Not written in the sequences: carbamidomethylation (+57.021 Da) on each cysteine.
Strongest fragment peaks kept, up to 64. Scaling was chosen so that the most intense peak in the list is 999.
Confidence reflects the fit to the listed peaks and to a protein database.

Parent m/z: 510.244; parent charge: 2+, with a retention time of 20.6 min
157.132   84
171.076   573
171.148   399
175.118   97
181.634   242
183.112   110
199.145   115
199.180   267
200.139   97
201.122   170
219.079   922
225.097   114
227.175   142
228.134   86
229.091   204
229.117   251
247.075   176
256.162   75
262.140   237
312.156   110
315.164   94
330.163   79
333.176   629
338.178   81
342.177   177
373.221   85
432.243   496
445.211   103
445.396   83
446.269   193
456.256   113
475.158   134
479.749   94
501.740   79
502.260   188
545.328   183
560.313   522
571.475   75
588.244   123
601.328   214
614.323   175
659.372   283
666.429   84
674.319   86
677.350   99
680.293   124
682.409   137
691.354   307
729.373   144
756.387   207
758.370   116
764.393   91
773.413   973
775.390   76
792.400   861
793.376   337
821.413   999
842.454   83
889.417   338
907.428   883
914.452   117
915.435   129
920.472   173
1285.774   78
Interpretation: DMNNIVADK
Assignment confidence: confident
Chemical formula: C41H70N12O16S
Calculated mass: 1018.4753 Da
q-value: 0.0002
Protein's organism: Saccharomyces cerevisiae
Neutral mass: 1018.473 Da
Specificity: one end was not made by the enzyme
Stretches of unproven order: D1-M2, D8-K9
Peak annotations: a_2 219.08 | b_2 247.08 | y_2 262.14 | y_3-H2O 315.16 | y_3 333.18 | int(NNI) 342.18 | y_4 432.24 | b_4 475.16 | y_5 545.33 | b_5 588.24 | y_6 659.37 | y_7-NH3 756.39 | y_7 773.41

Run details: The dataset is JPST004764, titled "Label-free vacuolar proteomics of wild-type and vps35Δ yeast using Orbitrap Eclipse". Taxonomy: Saccharomyces cerevisiae. The sample: strain: BY4741; material: isolated vacuoles; genotype: wild type; time: stationary phase. Enzyme used for proteolysis: trypsin. Which instrument and fragmentation? Orbitrap Eclipse and HCD.